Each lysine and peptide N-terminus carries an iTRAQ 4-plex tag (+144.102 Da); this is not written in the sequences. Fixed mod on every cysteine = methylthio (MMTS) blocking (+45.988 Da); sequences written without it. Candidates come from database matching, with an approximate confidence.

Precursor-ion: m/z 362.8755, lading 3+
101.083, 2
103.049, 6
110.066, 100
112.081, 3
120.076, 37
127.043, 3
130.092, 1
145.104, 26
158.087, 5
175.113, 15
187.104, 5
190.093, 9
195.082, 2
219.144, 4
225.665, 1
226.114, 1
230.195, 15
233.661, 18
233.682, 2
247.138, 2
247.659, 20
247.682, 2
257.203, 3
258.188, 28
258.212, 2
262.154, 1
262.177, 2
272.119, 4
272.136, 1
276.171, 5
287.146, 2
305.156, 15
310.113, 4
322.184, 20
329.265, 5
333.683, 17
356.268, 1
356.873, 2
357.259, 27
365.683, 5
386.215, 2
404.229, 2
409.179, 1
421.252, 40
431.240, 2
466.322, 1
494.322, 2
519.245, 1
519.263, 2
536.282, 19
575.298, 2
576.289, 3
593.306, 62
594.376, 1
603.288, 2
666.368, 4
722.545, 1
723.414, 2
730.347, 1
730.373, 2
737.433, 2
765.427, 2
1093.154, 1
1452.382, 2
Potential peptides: {"LVHGDVFR": "firm, 99%"}
Elemental formula: C47[13C]3H79N14[15N]O12
Error: -5.2 ppm
Bonds covered: 6 of 7
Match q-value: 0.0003
Precursor neutral mass: 1085.605 Da
Residues the ladder does not order: F7-R8
Marked peaks:
101.083, 2 unassigned
103.049, 6 unassigned
110.066, 100 unassigned
112.081, 3 unassigned
120.076, 37 unassigned
127.043, 3 unassigned
130.092, 1 unassigned
145.104, 26 unassigned
158.087, 5 unassigned
175.113, 15 unassigned
187.104, 5 unassigned
190.093, 9 unassigned
195.082, 2 unassigned
219.144, 4 unassigned
225.665, 1 unassigned
226.114, 1 unassigned
230.195, 15 a1
233.661, 18 unassigned
233.682, 2 unassigned
247.138, 2 unassigned
247.659, 20 b3^2+
247.682, 2 unassigned
257.203, 3 unassigned
258.188, 28 b1
258.212, 2 unassigned
262.154, 1 unassigned
262.177, 2 unassigned
272.119, 4 internal GDV
272.136, 1 unassigned
276.171, 5 b4^2+
287.146, 2 unassigned
305.156, 15 y2-17
310.113, 4 internal HGD
322.184, 20 y2
329.265, 5 a2
333.683, 17 b5^2+
356.268, 1 unassigned
356.873, 2 parent-18^3+
357.259, 27 b2
365.683, 5 y6^2+
386.215, 2 unassigned
404.229, 2 y3-17
409.179, 1 internal VHGD
421.252, 40 y3
431.240, 2 unassigned
466.322, 1 a3
494.322, 2 b3
519.245, 1 unassigned
519.263, 2 y4-17
536.282, 19 y4
575.298, 2 y5-18
576.289, 3 y5-17
593.306, 62 y5
594.376, 1 unassigned
603.288, 2 unassigned
666.368, 4 b5
722.545, 1 unassigned
723.414, 2 unassigned
730.347, 1 unassigned
730.373, 2 y6
737.433, 2 a6
765.427, 2 b6
1093.154, 1 unassigned
1452.382, 2 unassigned

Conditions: This one is from Arabidopsis thaliana. Sample details: material: root; fraction: SCX fraction 48. Digestion was done with trypsin. Instrument: TripleTOF 5600.